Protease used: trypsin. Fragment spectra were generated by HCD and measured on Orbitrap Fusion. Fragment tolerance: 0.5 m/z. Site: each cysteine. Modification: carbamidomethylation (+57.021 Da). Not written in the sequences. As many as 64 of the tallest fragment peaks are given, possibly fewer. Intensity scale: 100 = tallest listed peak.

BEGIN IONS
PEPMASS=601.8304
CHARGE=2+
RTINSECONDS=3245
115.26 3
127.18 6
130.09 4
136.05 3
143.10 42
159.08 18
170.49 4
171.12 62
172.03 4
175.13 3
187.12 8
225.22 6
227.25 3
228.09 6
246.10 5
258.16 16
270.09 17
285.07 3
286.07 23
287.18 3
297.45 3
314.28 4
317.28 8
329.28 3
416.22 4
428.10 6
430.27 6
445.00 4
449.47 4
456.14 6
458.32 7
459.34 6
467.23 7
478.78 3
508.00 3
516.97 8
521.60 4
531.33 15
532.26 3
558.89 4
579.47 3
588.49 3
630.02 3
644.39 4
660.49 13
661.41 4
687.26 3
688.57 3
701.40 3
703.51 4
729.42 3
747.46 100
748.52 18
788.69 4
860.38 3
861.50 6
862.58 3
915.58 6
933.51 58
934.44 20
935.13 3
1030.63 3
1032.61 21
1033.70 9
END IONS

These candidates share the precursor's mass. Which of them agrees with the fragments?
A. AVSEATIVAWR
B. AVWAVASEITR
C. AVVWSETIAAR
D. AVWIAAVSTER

Final answer: C, AVVWSETIAAR. Matching the b and y ions to the spectrum gives 9 for A, 5 for B, 14 for C and 4 for D.

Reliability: firm
Peak identities: 747.46 (y7) | 171.12 (b2) | 933.51 (y8) | 143.10 (a2) | 1032.61 (y9) | 934.44 (y8 M+1) | 159.08 (imm(W)) | 748.52 (y7 M+1) | 270.09 (b3) | 531.33 (y5) | 660.49 (y6) | 1033.70 (y9 M+1) | 317.28 (y3) | 467.23 (y8 2+) | 430.27 (y4) | 915.58 (y8-H2O) | 228.09 (y2-H2O) | 246.10 (y2) | 661.41 (y6 M+1) | 644.39 (a6) | 175.13 (y1) | 532.26 (y5 M+1) | 729.42 (y7-H2O)